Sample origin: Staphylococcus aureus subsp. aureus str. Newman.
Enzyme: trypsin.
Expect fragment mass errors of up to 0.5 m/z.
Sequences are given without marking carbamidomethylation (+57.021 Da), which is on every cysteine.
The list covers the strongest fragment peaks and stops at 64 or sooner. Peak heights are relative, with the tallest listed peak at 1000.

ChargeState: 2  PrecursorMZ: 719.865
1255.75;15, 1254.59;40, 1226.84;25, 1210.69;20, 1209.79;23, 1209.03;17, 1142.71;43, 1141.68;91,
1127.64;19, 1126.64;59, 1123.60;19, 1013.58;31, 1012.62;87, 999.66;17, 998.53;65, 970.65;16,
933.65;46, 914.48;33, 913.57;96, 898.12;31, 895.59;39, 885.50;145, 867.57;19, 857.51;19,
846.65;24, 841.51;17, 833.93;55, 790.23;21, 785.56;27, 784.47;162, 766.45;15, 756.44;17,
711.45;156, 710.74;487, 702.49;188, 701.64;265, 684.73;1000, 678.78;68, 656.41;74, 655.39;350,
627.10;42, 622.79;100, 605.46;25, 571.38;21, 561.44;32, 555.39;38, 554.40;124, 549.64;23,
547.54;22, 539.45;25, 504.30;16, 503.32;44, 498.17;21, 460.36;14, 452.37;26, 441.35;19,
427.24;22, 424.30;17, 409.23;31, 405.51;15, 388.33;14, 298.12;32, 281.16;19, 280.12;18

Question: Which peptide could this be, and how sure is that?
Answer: MR(+10)EVETELQQR(+10) (prob. 0.99)

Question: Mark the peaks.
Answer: y(3) at 441.35, y(4) at 554.40, y(6) at 784.47, y(7) at 913.57, y(8) at 1012.62, y(9) at 1141.68, y(9)^2+ at 571.38, b(2) at 298.12, b(3) at 427.24, b(5) at 655.39, b(6) at 756.44, b(7) at 885.50, b(8) at 998.53, b(9) at 1126.64, b(10) at 1254.59, y(7)-18 at 895.59, b(2)-17 at 281.16, b(3)-18 at 409.23, precursor-18^2+ at 710.74, y(4) M+1 at 555.39, b(5) M+1 at 656.41, y(6) M+1 at 785.56, y(7) M+1 at 914.48, b(8) M+1 at 999.66, y(8) M+1 at 1013.58, b(9) M+1 at 1127.64, y(9) M+1 at 1142.71, b(10) M+1 at 1255.75

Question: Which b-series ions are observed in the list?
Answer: b2, b3, b5, b6, b7, b8, b9 and b10.

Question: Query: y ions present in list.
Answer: y3, y4, y6, y7, y8 and y9.

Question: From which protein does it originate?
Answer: D-isomer specific 2-hydroxyacid dehydrogenase family protein (NWMN_1754, A0A0H3KDL7), residues 9 to 19.